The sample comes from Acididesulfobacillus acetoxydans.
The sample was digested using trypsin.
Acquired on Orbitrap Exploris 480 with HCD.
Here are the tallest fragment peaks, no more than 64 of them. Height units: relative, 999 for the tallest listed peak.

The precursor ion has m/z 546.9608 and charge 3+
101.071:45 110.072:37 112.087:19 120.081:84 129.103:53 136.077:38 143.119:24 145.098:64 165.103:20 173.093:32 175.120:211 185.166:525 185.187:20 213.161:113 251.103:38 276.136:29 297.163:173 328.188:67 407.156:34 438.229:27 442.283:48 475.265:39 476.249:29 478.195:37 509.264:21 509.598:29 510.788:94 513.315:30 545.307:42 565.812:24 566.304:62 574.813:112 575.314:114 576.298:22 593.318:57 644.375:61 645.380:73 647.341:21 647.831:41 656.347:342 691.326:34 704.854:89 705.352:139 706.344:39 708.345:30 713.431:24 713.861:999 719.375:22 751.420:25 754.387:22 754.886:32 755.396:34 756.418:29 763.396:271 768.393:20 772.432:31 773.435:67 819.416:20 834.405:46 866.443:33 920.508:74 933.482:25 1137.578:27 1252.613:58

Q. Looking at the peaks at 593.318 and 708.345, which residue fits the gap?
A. Spacing 115.027 -> aspartate (D), residue mass 115.027.

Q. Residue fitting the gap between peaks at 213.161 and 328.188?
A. For a gap of 115.027, the match is aspartate (D), with residue mass 115.027.

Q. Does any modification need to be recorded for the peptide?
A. No, none.

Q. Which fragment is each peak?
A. y11²⁺ = 713.861 | a2 = 185.166 | y10²⁺ = 656.347 | y12²⁺ = 763.396 | y1 = 175.120 | y4²⁺ = 297.163 | y11-NH3²⁺ = 705.352 | y9²⁺+i = 575.314 | b2 = 213.161 | y9²⁺ = 574.813 | y8²⁺ = 510.788 | y11-H2O²⁺ = 704.854 | immonium F = 120.081 | b3 = 328.188 | y9-NH3²⁺ = 566.304 | y4 = 593.318 | immonium Q = 101.071 | y10-NH3²⁺ = 647.831 | y7²⁺ = 475.265 | immonium Y = 136.077 | DYQA internal = 478.195 | DYQ internal = 407.156 | y12-NH3²⁺ = 754.886 | y5 = 708.345 | y12³⁺+i = 509.598 | YQAL internal = 476.249 | y9-H2O²⁺ = 565.812 | y12-H2O²⁺ = 754.387 | y12³⁺ = 509.264 | y10-H2O²⁺ = 647.341 | y6-NH3 = 819.416 | immonium R-NH3 = 112.087

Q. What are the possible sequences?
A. LVDYQALKDFRDR
Match confidence: confident
Lower-ranked matches: n/a